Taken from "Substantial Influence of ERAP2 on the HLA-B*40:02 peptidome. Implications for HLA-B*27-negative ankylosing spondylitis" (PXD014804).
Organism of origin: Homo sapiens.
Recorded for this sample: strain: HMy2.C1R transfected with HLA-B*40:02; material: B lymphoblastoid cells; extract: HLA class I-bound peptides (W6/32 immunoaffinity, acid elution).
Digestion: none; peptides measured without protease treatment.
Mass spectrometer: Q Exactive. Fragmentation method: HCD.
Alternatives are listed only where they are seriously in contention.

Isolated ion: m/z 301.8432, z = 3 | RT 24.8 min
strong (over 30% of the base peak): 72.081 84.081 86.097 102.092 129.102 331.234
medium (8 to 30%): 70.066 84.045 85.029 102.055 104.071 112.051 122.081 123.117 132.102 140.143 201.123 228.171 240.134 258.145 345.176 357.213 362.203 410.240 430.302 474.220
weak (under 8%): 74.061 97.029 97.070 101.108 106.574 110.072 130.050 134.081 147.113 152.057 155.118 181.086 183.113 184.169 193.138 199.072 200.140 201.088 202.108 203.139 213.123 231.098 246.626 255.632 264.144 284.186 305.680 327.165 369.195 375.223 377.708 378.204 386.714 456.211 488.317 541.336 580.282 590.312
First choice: KESEVKAL
Confidence: 0.99
Chemical formula: C39H70N10O14; Mass error: +0.5 ppm; Bond coverage: 6 of 7; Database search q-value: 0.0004; Source protein: Serine/threonine-protein phosphatase 4 catalytic subunit (PPP4C, P60510); Residues: 21-28; Protein's organism: Homo sapiens; Measured neutral mass: 902.508 Da
Annotated peaks: 86.10 is L/I immonium, 84.08 is K-NH3 immonium, 72.08 is V immonium, 331.23 is y3, 102.06 is E immonium, 84.05 is E-H2O immonium, 430.30 is y4, 345.18 is b3, 258.15 is b2, 474.22 is b4, 240.13 is b2-H2O, 132.10 is y1, 357.21 is int EVK, 101.11 is a1, 377.71 is b7-H2O++, 541.34 is y5-H2O, 378.20 is b7-NH3++, 327.17 is b3-H2O, 456.21 is b4-H2O, 203.14 is y2, 386.71 is b7++